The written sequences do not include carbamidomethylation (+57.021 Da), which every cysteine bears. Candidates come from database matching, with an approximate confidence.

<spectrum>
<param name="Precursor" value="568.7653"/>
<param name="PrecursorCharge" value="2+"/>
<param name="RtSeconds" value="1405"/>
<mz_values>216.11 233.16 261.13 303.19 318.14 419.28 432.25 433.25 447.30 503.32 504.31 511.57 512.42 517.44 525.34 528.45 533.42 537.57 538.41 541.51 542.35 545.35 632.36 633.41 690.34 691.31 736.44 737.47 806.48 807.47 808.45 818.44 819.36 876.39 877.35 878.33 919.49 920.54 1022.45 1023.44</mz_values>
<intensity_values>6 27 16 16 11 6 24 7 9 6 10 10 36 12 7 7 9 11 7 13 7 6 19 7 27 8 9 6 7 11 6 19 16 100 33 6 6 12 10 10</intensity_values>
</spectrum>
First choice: LFGEEEEQR
Match confidence: firm
Other candidates: nothing close
Error: +1.3 ppm; Share of listed intensity explained: 61%; Specificity: one end was not made by the enzyme; Residues the ladder does not order: Q8-R9
Identified fragments:
| m/z | ion |
|---|---|
| 303.19 | y2 |
| 432.25 | y3 |
| 690.34 | y5 |
| 819.36 | y6 |
| 876.39 | y7 |
| 1023.44 | y8 |
| 512.42 | y8^2 |
| 261.13 | b2 |
| 318.14 | b3 |
| 447.30 | b4 |
| 503.32 | y8-H2O^2 |
| 233.16 | a2 |
| 419.28 | a4 |
| 433.25 | y3 isotope |
| 691.31 | y5 isotope |
| 877.35 | y7 isotope |

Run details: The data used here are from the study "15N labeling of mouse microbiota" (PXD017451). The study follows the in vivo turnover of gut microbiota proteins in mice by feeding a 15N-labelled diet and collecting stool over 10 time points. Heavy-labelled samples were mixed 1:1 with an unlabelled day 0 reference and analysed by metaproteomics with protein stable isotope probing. Sample details: organism: Mus musculus gut microbiota; material: stool; treatment: 15N-labelled diet; mixture: labelled sample plus unlabelled day 0 reference. The protease here was trypsin. MS instrument: LTQ Orbitrap Elite | fragmentation: CID. Fragments were measured at unit resolution, so match them within 0.5 m/z.